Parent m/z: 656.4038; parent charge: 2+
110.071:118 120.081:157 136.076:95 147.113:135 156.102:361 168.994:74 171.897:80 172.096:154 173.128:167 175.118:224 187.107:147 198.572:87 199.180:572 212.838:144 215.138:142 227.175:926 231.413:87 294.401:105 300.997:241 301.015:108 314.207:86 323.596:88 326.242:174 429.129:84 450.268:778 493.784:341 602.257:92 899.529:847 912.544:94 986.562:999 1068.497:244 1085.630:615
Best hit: ILVSPQK[+72.0211]VTVR
Confidence: 35%
Precursor neutral mass: 1310.793 Da
Ions assigned: 175.118 [y1], 187.107 [int. VS], 199.180 [a2], 227.175 [b2], 326.242 [b3], 450.268 [y7^2], 493.784 [y8^2], 899.529 [y7], 986.562 [y8], 1085.630 [y9]

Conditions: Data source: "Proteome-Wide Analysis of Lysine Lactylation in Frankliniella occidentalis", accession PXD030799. Organism(s): Frankliniella sp. BIOUG14947-G11. Sample details: material: whole insect; extract: anti-lactyllysine immunoaffinity enrichment. Proteins were cut into peptides with trypsin. MS2 spectra: HCD, acquired on Q Exactive HF.